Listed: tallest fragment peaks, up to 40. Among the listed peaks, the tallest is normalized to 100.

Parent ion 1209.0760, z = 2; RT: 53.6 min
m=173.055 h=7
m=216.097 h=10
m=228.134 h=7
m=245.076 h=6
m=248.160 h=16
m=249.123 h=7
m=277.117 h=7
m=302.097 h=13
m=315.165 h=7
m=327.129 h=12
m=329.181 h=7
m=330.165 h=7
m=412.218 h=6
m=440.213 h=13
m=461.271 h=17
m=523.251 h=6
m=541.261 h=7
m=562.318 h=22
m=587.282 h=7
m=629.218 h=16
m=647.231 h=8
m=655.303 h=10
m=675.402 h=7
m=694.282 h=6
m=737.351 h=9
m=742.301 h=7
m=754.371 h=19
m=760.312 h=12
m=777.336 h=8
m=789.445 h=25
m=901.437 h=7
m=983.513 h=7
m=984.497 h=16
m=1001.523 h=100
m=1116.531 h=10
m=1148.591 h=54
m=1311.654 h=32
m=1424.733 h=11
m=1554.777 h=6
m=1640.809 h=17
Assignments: 248.160 = y2 | 461.271 = y4 | 562.318 = y5 | 675.402 = y6 | 789.445 = y7 | 1001.523 = y9 | 1148.591 = y10 | 1311.654 = y11 | 1424.733 = y12 | 1640.809 = y14 | 173.055 = b2 | 302.097 = b3 | 777.336 = b7 | 983.513 = y9-18 | 984.497 = y9-17 | 647.231 = b6-17 | 760.312 = b7-17 | 216.097 = int TN | 228.134 = int NL | 245.076 = int DE | 249.123 = int FT | 277.117 = int EF | 315.165 = int NLS | 327.129 = int PDN | 329.181 = int TNL | 330.165 = int LSE | 440.213 = int PDNL | 541.261 = int PDNLT | 655.303 = int PDNLTN
Proposed sequence: GDEFTNLSELYFPDNLTNVTK
How sure: confident, 99%
Also possible: none
PTMs: none | Mass error: -2.5 ppm | Matched intensity: 82% | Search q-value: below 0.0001 | From protein: Ferredoxin-dependent glutamate synthase (Fjoh_2409, A5FH79) | Protein positions: 482-502 | Taxon: Flavobacterium johnsoniae | Observed mass: 2416.137 Da

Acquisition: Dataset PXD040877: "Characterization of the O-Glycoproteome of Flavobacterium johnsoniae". The biological source of the sample is Flavobacterium johnsoniae UW101. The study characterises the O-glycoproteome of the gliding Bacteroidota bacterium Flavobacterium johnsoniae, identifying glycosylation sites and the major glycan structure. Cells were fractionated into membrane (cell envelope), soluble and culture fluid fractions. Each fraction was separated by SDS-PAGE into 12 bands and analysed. Sample details: strain: UW101; extract: SDS-PAGE gel bands, trypsin digest. Peptides were generated by digestion with trypsin. The measurements were made on Orbitrap Fusion Lumos.